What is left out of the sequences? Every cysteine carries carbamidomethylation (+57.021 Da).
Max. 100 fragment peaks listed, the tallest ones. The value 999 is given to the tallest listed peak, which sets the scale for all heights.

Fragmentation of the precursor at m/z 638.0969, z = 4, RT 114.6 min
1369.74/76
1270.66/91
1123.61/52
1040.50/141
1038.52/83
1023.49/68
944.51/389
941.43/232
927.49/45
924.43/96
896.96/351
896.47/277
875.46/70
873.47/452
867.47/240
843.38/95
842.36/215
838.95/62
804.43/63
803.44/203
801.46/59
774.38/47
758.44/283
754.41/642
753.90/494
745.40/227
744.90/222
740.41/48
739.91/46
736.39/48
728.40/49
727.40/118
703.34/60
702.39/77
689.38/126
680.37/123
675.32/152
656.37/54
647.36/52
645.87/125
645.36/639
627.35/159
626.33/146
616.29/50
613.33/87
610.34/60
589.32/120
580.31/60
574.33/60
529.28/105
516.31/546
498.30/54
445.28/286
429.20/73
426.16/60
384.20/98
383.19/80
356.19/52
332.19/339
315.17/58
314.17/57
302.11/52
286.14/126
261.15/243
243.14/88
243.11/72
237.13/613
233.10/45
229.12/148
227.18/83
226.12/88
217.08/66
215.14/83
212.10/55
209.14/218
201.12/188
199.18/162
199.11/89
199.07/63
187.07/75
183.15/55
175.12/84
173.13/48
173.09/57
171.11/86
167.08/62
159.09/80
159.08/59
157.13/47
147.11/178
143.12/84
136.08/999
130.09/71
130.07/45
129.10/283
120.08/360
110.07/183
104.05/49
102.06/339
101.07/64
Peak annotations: 102.06 -> immonium E | 110.07 -> immonium H | 120.08 -> immonium F | 129.10 -> y1-H2O | 130.09 -> y1-NH3 | 143.12 -> VA-CO internal | 147.11 -> y1 | 159.08 -> AD-CO internal | 171.11 -> VA internal | 173.09 -> AT internal | 173.13 -> LS-CO internal | 187.07 -> AD internal | 199.07 -> SE-H2O internal | 201.12 -> LS internal | 209.14 -> a2 | 215.14 -> TL internal | 217.08 -> SE internal | 226.12 -> PGA internal | 229.12 -> EV internal | 237.13 -> b2 | 261.15 -> y2 | 286.14 -> VAD internal | 314.17 -> LEA internal | 315.17 -> y3-NH3 | 332.19 -> y3 | 384.20 -> b3 | 429.20 -> ADLE internal | 445.28 -> y4 | 516.31 -> y5 | 589.32 -> b11 2+ | 626.33 -> b5 | 627.35 -> y6-H2O | 645.36 -> y6 | 645.87 -> b12 2+ | 680.37 -> b13-H2O 2+ | 689.38 -> b13 2+ | 744.90 -> b14-H2O 2+ | 745.40 -> b14-H2O 2+ iso1 | 753.90 -> b14 2+ | 754.41 -> b14 2+ iso1 | 758.44 -> y7 | 803.44 -> b15 2+ | 838.95 -> b16 2+ | 873.47 -> y8 | 896.47 -> b17 2+ | 896.96 -> b17 2+ iso1 | 927.49 -> y9-NH3 | 944.51 -> y9
Leading candidate: HVFLEKPPGATLSEVADLEALANK
Assignment confidence: 0.99
Modifications: none
Error: +1.9 ppm
Bond coverage: 16 of 23
Precursor neutral mass: 2548.358 Da
Residues the ladder does not order: H1-V2, L4-E5, K6-T11

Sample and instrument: Enzymatic digestion was performed using trypsin. The instrument in this experiment was Orbitrap Exploris 480; ions were fragmented by HCD.